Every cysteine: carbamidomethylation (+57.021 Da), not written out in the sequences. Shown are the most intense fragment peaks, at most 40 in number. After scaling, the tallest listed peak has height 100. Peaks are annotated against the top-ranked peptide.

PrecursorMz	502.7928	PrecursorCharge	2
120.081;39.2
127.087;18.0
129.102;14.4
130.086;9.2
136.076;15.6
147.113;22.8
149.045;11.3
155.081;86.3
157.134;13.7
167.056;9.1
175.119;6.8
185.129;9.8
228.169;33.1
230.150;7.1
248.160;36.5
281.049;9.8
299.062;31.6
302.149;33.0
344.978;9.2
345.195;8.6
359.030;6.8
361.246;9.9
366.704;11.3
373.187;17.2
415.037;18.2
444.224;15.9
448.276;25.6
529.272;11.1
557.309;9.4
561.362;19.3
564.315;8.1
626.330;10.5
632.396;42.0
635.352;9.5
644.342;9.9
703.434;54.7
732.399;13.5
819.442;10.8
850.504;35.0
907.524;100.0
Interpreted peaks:
147.113  y1 +K
248.160  y2 +T
361.246  y3 +I
448.276  y4 +S
561.362  y5 +L
632.396  y6 +A
703.434  y7 +A
850.504  y8 +F
907.524  y9 +G
155.081  b2 +PG
302.149  b3 +F
373.187  b4 +A
444.224  b5 +A
557.309  b6 +L
644.342  b7 +S
129.102  y1-H2O
130.086  y1-NH3
230.150  y2-H2O
626.330  b7-H2O
127.087  a2
345.195  a4
157.134  int AL-CO
185.129  int AL
120.081  immonium F
Likeliest peptide: PGFAALSITK, very strong
Modifications: none
Chemical formula: C47H77N11O13
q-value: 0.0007

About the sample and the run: Source organism: Equus caballus. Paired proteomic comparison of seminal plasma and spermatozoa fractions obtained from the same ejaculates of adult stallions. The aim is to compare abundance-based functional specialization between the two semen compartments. Proteins were subjected to digestion with trypsin. The spectra come from Q Exactive HF, and fragmentation was by HCD.